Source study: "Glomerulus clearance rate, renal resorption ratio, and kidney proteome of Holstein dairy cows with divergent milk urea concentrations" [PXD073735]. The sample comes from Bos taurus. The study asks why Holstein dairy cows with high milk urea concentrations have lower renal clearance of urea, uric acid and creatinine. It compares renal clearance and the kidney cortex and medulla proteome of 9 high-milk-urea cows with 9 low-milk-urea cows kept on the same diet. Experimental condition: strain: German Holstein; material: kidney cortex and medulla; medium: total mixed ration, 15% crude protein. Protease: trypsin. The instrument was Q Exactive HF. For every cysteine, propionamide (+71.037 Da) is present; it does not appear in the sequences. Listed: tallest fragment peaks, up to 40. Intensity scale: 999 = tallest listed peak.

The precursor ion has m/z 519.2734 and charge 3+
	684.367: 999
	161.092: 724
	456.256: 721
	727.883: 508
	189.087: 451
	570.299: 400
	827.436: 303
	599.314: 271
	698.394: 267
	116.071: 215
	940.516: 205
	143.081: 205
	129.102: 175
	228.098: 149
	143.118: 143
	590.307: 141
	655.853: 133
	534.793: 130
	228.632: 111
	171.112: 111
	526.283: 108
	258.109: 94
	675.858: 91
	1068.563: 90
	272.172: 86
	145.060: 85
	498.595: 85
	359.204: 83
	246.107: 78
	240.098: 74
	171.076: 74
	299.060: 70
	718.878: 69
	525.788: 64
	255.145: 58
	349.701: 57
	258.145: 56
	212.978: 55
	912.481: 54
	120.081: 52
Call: TSGLEQLEKNPSPR
Confidence: 0.99
Lower-ranked matches: none close
Theoretical neutral mass: 1554.8002 Da | Precursor error: -1.2 ppm | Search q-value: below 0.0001 | From protein: Sulfotransferase 1B1 (SULT1B1, Q3T0Y3) | Observed mass: 1554.798 Da | Order not shown by the fragments: L4-E5, P13-R14
Labelled peaks:
mz,ion
272.172,y2
359.204,y3
456.256,y4
228.632,y4^2
570.299,y5
698.394,y6
349.701,y6^2
827.436,y7
940.516,y8
534.793,y9^2
655.853,y11^2
684.367,y12^2
727.883,y13^2
189.087,b2
246.107,b3
599.314,b11^2
255.145,y2-17
525.788,y9-18^2
526.283,y9-17^2
675.858,y12-17^2
718.878,y13-18^2
171.076,b2-18
228.098,b3-18
590.307,b11-18^2
161.092,a2
143.118,int(GL-28)
145.060,int(SG)
171.112,int(GL)
240.098,int(EQ-18)
258.109,int(EQ)
258.145,int(EK)